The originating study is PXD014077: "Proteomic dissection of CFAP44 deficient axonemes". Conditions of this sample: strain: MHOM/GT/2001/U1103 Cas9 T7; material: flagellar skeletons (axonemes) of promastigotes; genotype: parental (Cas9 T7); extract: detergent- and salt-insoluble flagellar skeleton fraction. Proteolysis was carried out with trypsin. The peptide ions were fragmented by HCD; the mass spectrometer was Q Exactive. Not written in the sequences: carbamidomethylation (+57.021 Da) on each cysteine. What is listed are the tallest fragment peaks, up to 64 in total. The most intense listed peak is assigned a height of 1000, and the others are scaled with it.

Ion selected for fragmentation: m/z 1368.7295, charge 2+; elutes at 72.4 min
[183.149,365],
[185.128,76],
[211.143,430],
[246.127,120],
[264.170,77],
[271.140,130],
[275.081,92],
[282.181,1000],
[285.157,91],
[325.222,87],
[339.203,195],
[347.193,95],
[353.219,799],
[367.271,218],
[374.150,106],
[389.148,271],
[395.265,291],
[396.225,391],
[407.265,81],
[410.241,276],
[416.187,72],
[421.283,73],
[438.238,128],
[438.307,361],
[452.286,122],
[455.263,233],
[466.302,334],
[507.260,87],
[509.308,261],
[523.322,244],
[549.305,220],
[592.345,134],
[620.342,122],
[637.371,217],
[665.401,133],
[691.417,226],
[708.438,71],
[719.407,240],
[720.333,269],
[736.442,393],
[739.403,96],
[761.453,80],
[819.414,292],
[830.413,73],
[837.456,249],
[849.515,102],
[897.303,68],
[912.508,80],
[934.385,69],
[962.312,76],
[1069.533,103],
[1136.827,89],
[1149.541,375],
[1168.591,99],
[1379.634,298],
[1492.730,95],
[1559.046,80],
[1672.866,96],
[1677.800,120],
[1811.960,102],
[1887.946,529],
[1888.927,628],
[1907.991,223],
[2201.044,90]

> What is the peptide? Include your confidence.
APLAIGNVLPLGQITEGCIVCNVEAK
Chance of being right: 99%

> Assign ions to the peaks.
282.181 [b3] | 353.219 [b4] | 1887.946 [y17] | 211.143 [internal-PL] | 736.442 [b8] | 396.225 [internal-PLGQ] | 1149.541 [y10] | 183.149 [internal-PL-CO] | 438.307 [a5] | 466.302 [b5] | 1379.634 [y12] | 819.414 [y7] | 395.265 [internal-PLAI] | 720.333 [y6] | 509.308 [internal-PLGQI] | 523.322 [b6] | 719.407 [b8-NH3] | 637.371 [b7] | 271.140 [internal-GNV] | 452.286 [internal-PLAIG] | 620.342 [b7-NH3] | 1677.800 [y15] | 374.150 [internal-VCN] | 849.515 [b9] | 1492.730 [y13] | 347.193 [y3] | 275.081 [internal-CN] | 285.157 [internal-IGN] | 325.222 [a4] | 264.170 [b3-H2O] | 185.128 [internal-LA] | 708.438 [a8]

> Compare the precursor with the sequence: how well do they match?
m/z calculated: 1368.7248. Resulting error: +3.4 ppm.

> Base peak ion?
m/z 282.181 is labelled b3, which refers to the first 3 residues (APL), charge 1+.

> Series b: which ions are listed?
b3, b4, b5, b6, b7, b8 and b9.